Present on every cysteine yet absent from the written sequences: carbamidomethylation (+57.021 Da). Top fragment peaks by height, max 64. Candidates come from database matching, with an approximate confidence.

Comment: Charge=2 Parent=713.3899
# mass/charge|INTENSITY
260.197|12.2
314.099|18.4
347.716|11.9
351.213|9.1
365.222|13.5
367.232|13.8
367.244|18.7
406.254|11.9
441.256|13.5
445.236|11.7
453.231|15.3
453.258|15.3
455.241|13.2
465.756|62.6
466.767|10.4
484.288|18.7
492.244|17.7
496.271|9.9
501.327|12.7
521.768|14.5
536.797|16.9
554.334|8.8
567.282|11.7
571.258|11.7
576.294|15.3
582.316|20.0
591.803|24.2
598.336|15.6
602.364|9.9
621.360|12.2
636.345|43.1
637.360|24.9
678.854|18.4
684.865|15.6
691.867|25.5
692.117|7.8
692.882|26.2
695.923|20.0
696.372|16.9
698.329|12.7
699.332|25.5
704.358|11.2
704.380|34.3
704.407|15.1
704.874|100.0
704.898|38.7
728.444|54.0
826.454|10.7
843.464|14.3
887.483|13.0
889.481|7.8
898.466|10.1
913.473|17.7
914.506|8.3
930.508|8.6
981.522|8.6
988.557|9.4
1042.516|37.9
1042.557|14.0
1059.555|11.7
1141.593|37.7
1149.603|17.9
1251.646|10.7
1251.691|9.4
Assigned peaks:
501.327,y4
728.444,y6 +IN
843.464,y7 +D
930.508,y8 +S
465.756,y8^2
1059.555,y9 +E
636.345,y11^2 +LV
367.232,b3 +(+26)-QLV
496.271,b4 +E
698.329,b6 +SD
1251.691,b11
484.288,y4-17
598.336,y5-17
826.454,y7-17
913.473,y8-17
1042.516,y9-17
521.768,y9-17^2
1141.593,y10-17
704.380,parent-18^2
704.874,parent-17^2
441.256,int NGLR
Suggested sequence: (+26)-QLVESDINGLRR (confidence 90%)
Monoisotopic mass: 1424.7736 Da
Mass error: -5.8 ppm
Cleavages seen: 7 of 11
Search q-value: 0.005
Measured neutral mass: 1424.765 Da
Order taken from the database: L2-V3, I7-N8, G9-R11

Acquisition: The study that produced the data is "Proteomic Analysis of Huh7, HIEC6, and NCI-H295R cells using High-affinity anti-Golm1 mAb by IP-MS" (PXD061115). The biological material was derived from Homo sapiens. The sample: strain: HIEC-6; treatment: control IgG pull-down; extract: immunoprecipitation. Proteins were subjected to digestion with trypsin. Spectra from Bruker Daltonics timsTOF series.